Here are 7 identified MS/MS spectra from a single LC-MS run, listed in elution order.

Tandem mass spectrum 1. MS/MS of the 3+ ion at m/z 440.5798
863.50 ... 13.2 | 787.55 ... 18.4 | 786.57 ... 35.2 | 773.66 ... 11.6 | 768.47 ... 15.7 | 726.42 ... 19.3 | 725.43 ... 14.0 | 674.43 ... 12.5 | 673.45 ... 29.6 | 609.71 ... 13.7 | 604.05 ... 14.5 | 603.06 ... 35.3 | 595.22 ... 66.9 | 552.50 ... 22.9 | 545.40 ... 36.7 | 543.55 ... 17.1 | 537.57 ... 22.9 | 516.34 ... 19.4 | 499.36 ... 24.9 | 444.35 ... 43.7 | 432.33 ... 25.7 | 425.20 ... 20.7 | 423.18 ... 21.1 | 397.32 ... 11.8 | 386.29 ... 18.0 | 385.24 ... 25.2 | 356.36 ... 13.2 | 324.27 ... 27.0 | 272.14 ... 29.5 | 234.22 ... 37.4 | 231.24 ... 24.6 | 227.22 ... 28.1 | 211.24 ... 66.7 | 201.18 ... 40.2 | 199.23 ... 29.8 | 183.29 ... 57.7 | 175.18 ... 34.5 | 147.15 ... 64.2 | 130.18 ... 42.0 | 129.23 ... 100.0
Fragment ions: 147.15 [y1+], 234.22 [y2+], 444.35 [y4+], 545.40 [y5+], 673.45 [y6+], 786.57 [y7+], 537.57 [y10++], 595.22 [y11++], 211.24 [b4++], 324.27 [b6++], 129.23 [y1-H2O+], 516.34 [b5-H2O+], 674.43 [y6+ M+1], 787.55 [y7+ M+1]
Assignment: MDSSILKTPLSK
Probability: 0.99
Elemental formula: C57H102N14O19S | Explained intensity: 48% | From protein: Abnormal spindle-like microcephaly-associated protein homolog (Aspm, Q8CJ27) | Taxon: Mus musculus | Order taken from the database: P9-L10

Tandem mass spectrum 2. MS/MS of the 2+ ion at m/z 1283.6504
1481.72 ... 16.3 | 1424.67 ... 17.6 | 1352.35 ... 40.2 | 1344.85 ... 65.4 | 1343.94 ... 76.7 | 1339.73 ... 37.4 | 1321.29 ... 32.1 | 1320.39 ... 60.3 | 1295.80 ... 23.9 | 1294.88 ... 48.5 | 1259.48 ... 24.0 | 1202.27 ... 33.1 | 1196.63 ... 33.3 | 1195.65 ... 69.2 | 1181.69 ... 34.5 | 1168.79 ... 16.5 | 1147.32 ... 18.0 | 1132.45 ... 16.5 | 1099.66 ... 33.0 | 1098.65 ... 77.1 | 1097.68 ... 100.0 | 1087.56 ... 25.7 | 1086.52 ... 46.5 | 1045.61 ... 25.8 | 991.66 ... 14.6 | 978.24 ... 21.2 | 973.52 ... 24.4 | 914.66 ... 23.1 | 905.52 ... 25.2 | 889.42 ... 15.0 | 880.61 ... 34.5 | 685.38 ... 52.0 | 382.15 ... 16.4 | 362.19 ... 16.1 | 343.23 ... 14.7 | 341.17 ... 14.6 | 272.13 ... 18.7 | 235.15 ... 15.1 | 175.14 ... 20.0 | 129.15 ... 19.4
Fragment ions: 175.14 [y1+], 685.38 [y6+], 914.66 [y9+], 1098.65 [y11+], 1195.65 [y12+], 1339.73 [y14+], 991.66 [y20++], 880.61 [b11+], 1099.66 [y11+ M+1], 1196.63 [y12+ M+1]
Assignment: GGGASSPAPVVFTVGSPPSGATPPQSTR
Probability: 0.90
Elemental formula: C111H176N32O38 | Explained intensity: 30% | From protein: Serine/threonine-protein kinase ULK1 (Ulk1, O70405) | Taxon: Mus musculus | Order taken from the database: G1-A8, P9-V11, F12-V14, G15-S16, P18-S19, G20-T22, P23-T27

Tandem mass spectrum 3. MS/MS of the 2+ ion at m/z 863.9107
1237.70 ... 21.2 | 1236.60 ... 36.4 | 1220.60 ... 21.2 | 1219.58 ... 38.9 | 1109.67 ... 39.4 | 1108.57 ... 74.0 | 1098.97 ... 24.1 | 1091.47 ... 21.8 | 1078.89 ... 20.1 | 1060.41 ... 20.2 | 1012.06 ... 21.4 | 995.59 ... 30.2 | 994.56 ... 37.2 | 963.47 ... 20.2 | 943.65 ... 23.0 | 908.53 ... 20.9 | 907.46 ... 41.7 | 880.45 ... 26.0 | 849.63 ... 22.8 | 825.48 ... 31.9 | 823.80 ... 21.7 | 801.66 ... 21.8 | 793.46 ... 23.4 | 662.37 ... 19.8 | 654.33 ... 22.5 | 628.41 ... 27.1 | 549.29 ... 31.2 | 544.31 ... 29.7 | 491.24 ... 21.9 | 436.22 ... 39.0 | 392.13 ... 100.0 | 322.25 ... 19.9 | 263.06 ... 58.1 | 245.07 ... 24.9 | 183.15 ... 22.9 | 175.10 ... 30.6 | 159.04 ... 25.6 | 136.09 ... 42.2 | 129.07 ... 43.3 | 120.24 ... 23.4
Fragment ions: 436.22 [y4+], 549.29 [y5+], 662.37 [y6+], 793.46 [y7+], 907.46 [y9+], 994.56 [y10+], 1108.57 [y11+], 1236.60 [y12+], 263.06 [b2+], 392.13 [b3+], 491.24 [b4+], 129.07 [y1-H2O+], 1091.47 [y11-NH3+], 1219.58 [y12-NH3+], 245.07 [b2-H2O+], 908.53 [y9+ M+1], 1109.67 [y11+ M+1], 1220.60 [y12-NH3+ M+1], 1237.70 [y12+ M+1]
Assignment: FDEVQNSGGMILSVCK
Probability: 0.99
Elemental formula: C73H119N19O25S2 | Explained intensity: 58% | Order taken from the database: F1-D2, S13-K16

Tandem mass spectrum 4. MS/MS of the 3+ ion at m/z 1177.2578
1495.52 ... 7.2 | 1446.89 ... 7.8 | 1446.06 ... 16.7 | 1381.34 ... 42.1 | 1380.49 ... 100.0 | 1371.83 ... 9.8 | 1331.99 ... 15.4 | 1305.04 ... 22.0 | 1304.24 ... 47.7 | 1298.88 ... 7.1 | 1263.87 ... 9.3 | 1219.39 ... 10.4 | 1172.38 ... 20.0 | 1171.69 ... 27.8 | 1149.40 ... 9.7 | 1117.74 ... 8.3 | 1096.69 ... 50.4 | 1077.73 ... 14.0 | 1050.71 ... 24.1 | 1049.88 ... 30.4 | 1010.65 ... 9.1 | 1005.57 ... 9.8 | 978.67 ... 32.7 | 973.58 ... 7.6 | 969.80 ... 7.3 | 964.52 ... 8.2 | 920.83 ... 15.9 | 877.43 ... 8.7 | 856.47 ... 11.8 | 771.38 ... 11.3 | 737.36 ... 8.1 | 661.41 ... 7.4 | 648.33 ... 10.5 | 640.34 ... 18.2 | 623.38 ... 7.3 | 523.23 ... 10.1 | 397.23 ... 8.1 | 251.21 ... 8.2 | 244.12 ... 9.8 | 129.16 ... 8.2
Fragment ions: 1005.57 [y8+], 1077.73 [y17++], 1219.39 [y20++], 1331.99 [y22++], 1446.06 [y24++], 964.52 [y24+++], 1495.52 [y25++], 1096.69 [y28+++], 244.12 [b2+], 640.34 [b6+], 1010.65 [b18++], 1149.40 [b20++], 523.23 [b5-H2O+], 623.38 [b6-NH3+], 771.38 [b7+ or y6+], 920.83 [y23+++ or b24+++], 1380.49 [y23++ or b24++]
Assignment: ENPSLVMPPKPADRTAEWYNIDFSLQNQLR
Probability: 0.90
Elemental formula: C157H241N43O48S | Explained intensity: 46% | From protein: Protein flightless-1 homolog (Flii, Q9JJ28) | Taxon: Mus musculus | Order taken from the database: E1-N2, P3-L5, M7-P8, P9-K10, P11-D13, R14-W18, Y19-N20, I21-D22, F23-R30

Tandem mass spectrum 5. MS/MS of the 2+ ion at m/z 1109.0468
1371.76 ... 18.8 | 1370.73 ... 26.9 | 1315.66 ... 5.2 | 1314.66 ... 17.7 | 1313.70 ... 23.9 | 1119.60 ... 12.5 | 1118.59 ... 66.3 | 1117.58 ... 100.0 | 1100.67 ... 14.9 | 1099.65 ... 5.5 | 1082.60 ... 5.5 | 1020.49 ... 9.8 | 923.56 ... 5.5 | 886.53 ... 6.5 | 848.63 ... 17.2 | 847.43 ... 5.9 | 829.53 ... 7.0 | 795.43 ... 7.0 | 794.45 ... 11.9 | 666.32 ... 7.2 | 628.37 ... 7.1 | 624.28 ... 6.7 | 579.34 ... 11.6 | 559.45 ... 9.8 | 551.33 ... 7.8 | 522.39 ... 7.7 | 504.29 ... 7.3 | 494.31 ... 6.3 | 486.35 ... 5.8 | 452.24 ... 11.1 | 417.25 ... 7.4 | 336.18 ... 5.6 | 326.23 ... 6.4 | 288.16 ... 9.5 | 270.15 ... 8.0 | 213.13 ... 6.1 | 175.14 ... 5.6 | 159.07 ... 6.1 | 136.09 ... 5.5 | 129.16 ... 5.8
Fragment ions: 175.14 [y1+], 452.24 [y3+], 624.28 [y5+], 794.45 [y7+], 923.56 [y8+], 1020.49 [y9+], 1117.58 [y10+], 559.45 [y10++], 1313.70 [y12+], 1370.73 [y13+], 848.63 [y16++], 288.16 [b3+], 522.39 [b5+], 847.43 [b8+], 1099.65 [y10-H2O+], 270.15 [b3-H2O+], 417.25 [b4-H2O+], 504.29 [b5-H2O+], 829.53 [b8-H2O+], 886.53 [b9-H2O+], 1082.60 [b11-H2O+], 159.07 [a2+], 494.31 [a5+], 136.09 [Y immonium], 795.43 [y7+ M+1], 1118.59 [y10+ M+1], 1314.66 [y12+ M+1], 1371.76 [y13+ M+1]
Assignment: SVTFSPDLGPVPPEGLGDYNR
Probability: 0.99
Elemental formula: C99H149N25O33 | Explained intensity: 82% | From protein: Calmodulin-regulated spectrin-associated protein 3 (Camsap3, Q80VC9) | Taxon: Mus musculus | Order taken from the database: S1-T3, F4-S5, P6-L8, P10-V11, G15-L16, G17-D18, Y19-N20

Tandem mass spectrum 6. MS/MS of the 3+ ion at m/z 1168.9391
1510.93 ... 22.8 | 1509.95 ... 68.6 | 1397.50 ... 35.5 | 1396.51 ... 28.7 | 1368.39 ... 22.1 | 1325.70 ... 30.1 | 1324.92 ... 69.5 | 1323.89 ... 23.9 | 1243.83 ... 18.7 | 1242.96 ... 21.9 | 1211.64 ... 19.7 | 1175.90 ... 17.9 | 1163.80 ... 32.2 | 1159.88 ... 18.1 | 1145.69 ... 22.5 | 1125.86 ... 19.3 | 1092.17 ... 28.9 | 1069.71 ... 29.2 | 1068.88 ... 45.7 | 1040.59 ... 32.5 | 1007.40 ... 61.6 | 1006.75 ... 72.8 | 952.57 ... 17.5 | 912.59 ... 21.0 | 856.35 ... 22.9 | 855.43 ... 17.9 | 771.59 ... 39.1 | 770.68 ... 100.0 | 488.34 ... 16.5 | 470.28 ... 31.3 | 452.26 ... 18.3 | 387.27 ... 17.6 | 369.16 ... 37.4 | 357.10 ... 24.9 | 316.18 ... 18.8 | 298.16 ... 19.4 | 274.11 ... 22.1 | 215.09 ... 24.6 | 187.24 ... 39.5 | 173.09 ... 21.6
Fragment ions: 770.68 [y15++], 855.43 [y17++], 1068.88 [y21++], 1125.86 [y22++], 1175.90 [y23++], 1211.64 [y24++], 1396.51 [y28++], 1006.75 [y30+++], 1040.59 [y31+++], 215.09 [b2+], 316.18 [b3+], 387.27 [b4+], 488.34 [b5+], 298.16 [b3-H2O+], 369.16 [b4-H2O+], 470.28 [b5-H2O+], 187.24 [a2+]
Assignment: TITATPEGSPEAVDLSLIGLPPPMSQRPGSASATR
Probability: 0.90
Elemental formula: C150H250N42O52S | Explained intensity: 45% | From protein: Centrosomal protein of 131 kDa (Cep131, Q62036) | Taxon: Mus musculus | Order taken from the database: T1-I2, P6-E7, G8-E11, L15-I18, G19-L20, P21-R35

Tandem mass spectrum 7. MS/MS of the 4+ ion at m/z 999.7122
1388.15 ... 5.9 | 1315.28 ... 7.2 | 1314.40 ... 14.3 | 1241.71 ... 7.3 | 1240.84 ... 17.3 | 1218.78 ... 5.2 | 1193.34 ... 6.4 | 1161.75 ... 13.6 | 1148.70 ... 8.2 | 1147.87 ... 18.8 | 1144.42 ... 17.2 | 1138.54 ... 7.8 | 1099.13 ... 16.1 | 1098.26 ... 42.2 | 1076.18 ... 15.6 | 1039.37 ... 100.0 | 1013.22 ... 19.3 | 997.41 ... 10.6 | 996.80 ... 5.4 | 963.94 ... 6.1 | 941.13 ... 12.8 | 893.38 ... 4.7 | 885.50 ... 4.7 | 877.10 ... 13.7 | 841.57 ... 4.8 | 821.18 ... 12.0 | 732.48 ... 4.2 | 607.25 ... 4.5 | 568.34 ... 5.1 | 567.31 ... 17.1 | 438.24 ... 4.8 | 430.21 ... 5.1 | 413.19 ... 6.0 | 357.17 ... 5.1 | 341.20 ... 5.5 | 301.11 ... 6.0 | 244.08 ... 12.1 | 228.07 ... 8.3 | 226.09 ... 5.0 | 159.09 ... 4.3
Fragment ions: 413.19 [y3+], 821.18 [y13++], 1013.22 [y17++], 1098.26 [y19++], 732.48 [y19+++], 1147.87 [y20++], 1240.84 [y21++], 1314.40 [y22++], 1388.15 [y23++], 438.24 [b4+], 567.31 [b5+], 607.25 [b6-NH3+], 1076.18 [y27-H2O+++ or y27-NH3+++], 159.09 [W immonium], 568.34 [b5+ M+1]
Assignment: [-17.0265]-QVINEGEEPENFFWVGIGAQKPYDDDAEYMKHTR
Probability: 0.90
Elemental formula: C179H255N45O58S | Explained intensity: 39% | From protein: Protein flightless-1 homolog (Flii, Q9JJ28) | Taxon: Mus musculus | Order taken from the database: Q1-N4, G6-N11, G16-I17, G18-K21, P22-K31, H32-R34

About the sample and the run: Species of origin: Mus musculus. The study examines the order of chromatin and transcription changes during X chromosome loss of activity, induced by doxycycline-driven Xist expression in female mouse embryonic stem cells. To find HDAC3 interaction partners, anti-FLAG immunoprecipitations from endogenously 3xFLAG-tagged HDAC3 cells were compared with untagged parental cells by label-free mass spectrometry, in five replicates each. Nuclear extracts, anti-FLAG M2 magnetic bead IP, on-bead trypsin/LysC digestion, C18 StageTip desalting; nano-LC on 50 cm C18 column, 100 min gradient, Orbitrap Fusion with HCD fragmentation and ion trap MS2; label-free quantification. Sample conditions: strain: TX1072 female embryonic stem cell line or derived clone; material: embryonic stem cell nuclear extract; extract: anti-FLAG immunoprecipitation, on-bead digest. The protease used was trypsin. Measured on Orbitrap Fusion (HCD). Fragment masses are of low resolution, good to about 0.5 m/z.